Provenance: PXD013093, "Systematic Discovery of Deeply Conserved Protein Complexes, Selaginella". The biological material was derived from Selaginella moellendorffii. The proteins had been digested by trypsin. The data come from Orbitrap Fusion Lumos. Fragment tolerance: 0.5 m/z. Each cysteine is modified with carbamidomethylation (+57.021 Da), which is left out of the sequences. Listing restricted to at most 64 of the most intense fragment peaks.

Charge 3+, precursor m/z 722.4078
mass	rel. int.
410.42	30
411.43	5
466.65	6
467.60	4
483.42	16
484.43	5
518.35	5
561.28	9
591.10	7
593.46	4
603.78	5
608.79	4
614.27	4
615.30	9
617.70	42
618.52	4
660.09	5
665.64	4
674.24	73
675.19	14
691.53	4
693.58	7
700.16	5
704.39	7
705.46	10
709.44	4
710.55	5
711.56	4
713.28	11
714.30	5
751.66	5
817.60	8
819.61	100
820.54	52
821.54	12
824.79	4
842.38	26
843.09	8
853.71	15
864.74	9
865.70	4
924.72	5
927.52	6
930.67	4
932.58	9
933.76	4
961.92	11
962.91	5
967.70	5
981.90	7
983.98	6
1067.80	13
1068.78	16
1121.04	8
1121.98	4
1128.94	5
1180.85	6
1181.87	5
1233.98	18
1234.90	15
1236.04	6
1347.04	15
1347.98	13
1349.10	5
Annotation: {"y8": 819.61, "b13++": 674.24, "y8 13C": 820.54, "b12++": 617.70, "y8++": 410.42, "y16++": 842.38, "b12": 1233.98, "b5": 483.42, "b12 13C": 1234.90, "b13": 1347.04, "b13 13C": 1347.98, "y7-NH3": 705.46, "y9": 932.58, "b11++": 561.28, "y19++": 983.98, "y5": 518.35, "b5 13C": 484.43, "b7": 709.44, "b16++": 824.79, "b7-H2O": 691.53}
Possible identities:
  AQLGLPELQLGIIPGFGGTQR	99%
Mods: none; Calculated monoisotopic mass: 2164.2004 Da; Error: +0.5 ppm; Share of listed intensity explained: 61%; Backbone bonds with an ion: 7 of 20; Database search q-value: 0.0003; Order taken from the database: A1-Q2, L3-L5, P6-E7, L8-G11, P14-F16, G17-R21